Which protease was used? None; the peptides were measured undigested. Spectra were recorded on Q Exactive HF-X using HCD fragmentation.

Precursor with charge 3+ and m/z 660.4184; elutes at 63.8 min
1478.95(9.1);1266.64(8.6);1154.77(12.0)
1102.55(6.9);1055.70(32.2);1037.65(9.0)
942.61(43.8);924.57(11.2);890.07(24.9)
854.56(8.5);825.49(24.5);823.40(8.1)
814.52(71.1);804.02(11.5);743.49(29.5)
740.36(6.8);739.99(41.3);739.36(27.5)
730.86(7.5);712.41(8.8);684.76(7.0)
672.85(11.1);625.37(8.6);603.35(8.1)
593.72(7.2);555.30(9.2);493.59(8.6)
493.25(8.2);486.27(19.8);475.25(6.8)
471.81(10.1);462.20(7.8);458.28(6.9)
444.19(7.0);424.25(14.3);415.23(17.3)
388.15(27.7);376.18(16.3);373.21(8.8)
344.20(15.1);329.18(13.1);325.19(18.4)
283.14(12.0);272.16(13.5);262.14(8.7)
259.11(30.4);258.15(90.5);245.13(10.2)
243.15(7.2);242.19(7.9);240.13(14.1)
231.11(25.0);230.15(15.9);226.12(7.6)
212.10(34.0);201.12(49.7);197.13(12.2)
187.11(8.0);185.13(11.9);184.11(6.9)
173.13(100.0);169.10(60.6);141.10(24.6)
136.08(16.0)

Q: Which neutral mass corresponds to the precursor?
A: Using (m/z − 1.00728) × 3, the mass is 1978.233 Da.

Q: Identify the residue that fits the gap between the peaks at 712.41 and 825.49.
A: A difference of 113.08 is observed; it matches leucine or isoleucine (L/I), residue mass 113.08.

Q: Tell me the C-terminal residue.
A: L/I, leucine or isoleucine.

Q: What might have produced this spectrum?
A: SLATKPNIVLKATLRQLI (confident, 99%)

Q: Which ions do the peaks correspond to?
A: 743.49 (y6), 814.52 (y7), 942.61 (y8), 471.81 (y8++), 1055.70 (y9), 1154.77 (y10), 1478.95 (y13), 739.99 (y13++), 804.02 (y14++), 854.56 (y15++), 890.07 (y16++), 593.72 (y16+++), 201.12 (b2), 272.16 (b3), 373.21 (b4), 712.41 (b7), 825.49 (b8), 924.57 (b9), 1037.65 (b10), 173.13 (a2), 325.19 (int(PNI))